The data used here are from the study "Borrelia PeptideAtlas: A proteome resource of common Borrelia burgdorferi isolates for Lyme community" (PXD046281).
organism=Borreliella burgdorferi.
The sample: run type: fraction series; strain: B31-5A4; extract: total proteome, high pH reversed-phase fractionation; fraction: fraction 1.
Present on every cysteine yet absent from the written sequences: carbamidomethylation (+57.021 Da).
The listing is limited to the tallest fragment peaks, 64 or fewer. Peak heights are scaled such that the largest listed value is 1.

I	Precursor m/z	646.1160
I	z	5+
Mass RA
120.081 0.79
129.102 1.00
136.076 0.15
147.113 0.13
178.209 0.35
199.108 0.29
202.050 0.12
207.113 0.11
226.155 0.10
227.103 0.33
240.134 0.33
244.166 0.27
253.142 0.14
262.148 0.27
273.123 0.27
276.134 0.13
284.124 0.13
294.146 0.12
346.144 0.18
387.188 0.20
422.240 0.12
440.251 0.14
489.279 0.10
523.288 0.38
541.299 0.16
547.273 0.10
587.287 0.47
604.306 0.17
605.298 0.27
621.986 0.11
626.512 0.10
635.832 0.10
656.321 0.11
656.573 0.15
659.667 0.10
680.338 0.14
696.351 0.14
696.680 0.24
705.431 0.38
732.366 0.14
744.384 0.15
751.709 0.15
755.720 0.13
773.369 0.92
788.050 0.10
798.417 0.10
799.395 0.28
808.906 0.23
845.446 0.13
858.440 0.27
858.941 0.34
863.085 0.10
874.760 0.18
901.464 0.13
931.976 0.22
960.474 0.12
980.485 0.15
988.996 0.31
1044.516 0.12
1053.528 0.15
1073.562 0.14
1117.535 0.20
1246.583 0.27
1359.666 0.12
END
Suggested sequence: EKISM(+15.99)PEGSFQNFVEKIESEKPEESSPK
Match probability: 99%
Next best: none
Theoretical neutral mass: 3225.5387 Da | Precursor mass error: +1.5 ppm
Assignments:
  120.081 F immonium
  129.102 y1-H2O
  147.113 y1
  199.108 internal-PE-CO
  226.155 y2-H2O
  227.103 internal-PE
  240.134 b2-H2O
  244.166 y2
  276.134 internal-FQ
  284.124 internal-PEG
  294.146 b5-H2O++
  387.188 y7++
  440.251 b4-H2O
  541.299 b5-CH4SO
  547.273 y5
  587.287 b5-H2O
  605.298 b5
  659.667 y17+++
  680.338 y12++
  744.384 y13++
  773.369 y7
  799.395 y21+++
  808.906 y14++
  858.440 y15++
  858.941 y15++ isotope
  874.760 y23+++
  901.464 y8
  931.976 y16++
  980.485 y17-NH3++
  988.996 y17++
  1044.516 y18-NH3++
  1117.535 y10
  1246.583 y11
  1359.666 y12